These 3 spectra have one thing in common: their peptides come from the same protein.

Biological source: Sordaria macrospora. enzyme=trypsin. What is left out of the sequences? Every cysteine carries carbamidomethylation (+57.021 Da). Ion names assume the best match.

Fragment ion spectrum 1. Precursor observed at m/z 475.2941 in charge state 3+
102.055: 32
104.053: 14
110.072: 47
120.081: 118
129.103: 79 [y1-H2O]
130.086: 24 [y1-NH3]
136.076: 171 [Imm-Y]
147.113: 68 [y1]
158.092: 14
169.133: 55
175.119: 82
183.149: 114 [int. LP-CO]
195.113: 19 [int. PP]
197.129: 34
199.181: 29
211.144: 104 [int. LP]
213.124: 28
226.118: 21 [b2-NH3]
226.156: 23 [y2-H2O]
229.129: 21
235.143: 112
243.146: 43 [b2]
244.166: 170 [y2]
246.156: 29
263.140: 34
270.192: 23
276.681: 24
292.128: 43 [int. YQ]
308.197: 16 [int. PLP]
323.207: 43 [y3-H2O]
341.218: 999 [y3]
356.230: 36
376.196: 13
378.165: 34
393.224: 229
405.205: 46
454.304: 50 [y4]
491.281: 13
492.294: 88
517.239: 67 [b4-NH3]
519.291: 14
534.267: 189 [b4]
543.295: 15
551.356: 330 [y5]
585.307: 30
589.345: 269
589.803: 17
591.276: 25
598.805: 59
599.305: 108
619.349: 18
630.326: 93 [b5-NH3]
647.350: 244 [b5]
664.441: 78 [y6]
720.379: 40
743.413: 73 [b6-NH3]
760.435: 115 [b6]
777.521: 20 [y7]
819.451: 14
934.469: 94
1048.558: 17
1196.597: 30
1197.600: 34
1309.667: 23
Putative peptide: NKYQILLPLPPK [99%]
Apparently also in the isolation window: YVDVHRPLSEIPVFAR, 4+, precursor 475.26. Ions: y1 = 175.119, y2 = 246.156, b2 = 263.140, b3 = 378.165, y3 = 393.224, y4 = 492.294, y5 = 589.345

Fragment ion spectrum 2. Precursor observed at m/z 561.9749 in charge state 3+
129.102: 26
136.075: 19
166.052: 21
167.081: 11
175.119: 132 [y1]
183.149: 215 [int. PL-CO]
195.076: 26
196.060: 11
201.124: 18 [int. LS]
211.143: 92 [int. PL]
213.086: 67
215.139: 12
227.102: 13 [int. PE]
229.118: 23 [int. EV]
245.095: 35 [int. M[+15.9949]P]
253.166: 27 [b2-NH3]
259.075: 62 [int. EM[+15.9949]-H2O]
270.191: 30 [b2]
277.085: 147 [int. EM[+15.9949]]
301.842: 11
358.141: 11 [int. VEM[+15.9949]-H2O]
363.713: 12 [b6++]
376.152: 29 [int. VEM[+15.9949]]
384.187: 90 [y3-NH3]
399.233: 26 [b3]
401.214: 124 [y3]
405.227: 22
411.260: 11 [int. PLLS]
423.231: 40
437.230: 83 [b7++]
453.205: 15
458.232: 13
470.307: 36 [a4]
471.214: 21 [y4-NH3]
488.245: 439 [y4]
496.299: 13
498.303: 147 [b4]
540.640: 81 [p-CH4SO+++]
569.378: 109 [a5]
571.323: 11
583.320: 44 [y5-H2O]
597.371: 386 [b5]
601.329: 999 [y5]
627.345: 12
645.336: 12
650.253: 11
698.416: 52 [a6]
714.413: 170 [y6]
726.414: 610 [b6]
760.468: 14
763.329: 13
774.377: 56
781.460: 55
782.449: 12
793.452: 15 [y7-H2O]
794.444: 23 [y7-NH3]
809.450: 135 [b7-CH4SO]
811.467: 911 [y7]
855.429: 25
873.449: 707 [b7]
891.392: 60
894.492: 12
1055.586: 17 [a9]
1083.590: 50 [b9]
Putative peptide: LREVVEM[+15.9949]PLLSPER [99%]

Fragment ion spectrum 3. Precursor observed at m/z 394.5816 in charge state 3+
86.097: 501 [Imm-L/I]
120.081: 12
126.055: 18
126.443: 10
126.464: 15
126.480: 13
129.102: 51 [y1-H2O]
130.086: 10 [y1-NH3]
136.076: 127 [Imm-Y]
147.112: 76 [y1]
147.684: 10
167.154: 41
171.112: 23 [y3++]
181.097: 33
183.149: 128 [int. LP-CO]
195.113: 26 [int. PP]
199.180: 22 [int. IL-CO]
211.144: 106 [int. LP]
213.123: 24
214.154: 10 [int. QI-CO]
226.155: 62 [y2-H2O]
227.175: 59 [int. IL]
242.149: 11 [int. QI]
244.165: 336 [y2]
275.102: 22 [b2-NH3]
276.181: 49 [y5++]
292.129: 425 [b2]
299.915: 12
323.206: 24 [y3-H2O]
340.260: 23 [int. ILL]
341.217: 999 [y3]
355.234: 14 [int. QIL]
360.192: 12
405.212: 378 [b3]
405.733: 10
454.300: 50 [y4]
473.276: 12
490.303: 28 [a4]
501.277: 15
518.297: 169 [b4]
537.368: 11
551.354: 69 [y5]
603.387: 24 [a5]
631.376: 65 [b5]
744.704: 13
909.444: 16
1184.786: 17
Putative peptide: YQILLPLPPK [99%]

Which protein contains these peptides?
26S proteasome regulatory subunit 7 homolog (SMACR_00604, A0A8S8ZNW1).

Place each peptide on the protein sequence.
NKYQILLPLPPK (151-162), YQILLPLPPK (153-162), LREVVEMPLLSPER (193-206).

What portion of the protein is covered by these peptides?
Of 439 residues, they cover 26 (6%).